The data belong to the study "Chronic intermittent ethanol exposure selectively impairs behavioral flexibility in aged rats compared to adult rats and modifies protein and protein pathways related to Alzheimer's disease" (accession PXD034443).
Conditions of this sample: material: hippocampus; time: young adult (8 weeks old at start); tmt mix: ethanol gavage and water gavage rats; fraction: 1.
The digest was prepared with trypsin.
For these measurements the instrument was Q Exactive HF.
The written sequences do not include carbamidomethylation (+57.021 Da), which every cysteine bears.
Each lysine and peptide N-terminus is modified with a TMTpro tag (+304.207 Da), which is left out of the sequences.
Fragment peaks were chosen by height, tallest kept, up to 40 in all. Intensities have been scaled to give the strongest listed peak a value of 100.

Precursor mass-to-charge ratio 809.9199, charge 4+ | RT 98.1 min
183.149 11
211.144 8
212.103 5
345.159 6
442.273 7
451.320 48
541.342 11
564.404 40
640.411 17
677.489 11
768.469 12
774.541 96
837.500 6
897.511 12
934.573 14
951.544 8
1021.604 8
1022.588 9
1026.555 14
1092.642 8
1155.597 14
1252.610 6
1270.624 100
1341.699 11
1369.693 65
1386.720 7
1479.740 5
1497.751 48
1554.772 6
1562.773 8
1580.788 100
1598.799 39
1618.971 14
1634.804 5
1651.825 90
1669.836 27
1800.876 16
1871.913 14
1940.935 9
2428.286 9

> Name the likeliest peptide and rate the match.
HVVQEEEDVQTAMACLASCPLLK (confidence 0.99)

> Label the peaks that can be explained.
183.15 [int. PL-CO], 211.14 [int. PL], 345.16 [int. ACL], 442.27 [b1], 451.32 [y1], 541.34 [b2], 564.40 [y2], 640.41 [b3], 677.49 [y3], 768.47 [b4], 774.54 [y4], 897.51 [b5], 934.57 [y5], 1021.60 [y6], 1026.56 [b6], 1092.64 [y7], 1155.60 [b7], 1252.61 [b8-H2O], 1270.62 [b8], 1341.70 [a9], 1369.69 [b9], 1479.74 [b10-H2O], 1497.75 [b10], 1580.79 [b11-H2O], 1598.80 [b11], 1651.83 [b12-H2O], 1669.84 [b12], 1800.88 [b13], 1871.91 [b14]

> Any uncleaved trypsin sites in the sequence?
No, none.

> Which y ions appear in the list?
y1, y2, y3, y4, y5, y6 and y7.

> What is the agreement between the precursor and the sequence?
Theoretical m/z 809.9207; mass error -1.0 ppm.

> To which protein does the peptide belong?
Vacuolar protein sorting-associated protein 18 homolog (Vps18, F7F0E9), residues 762 to 784.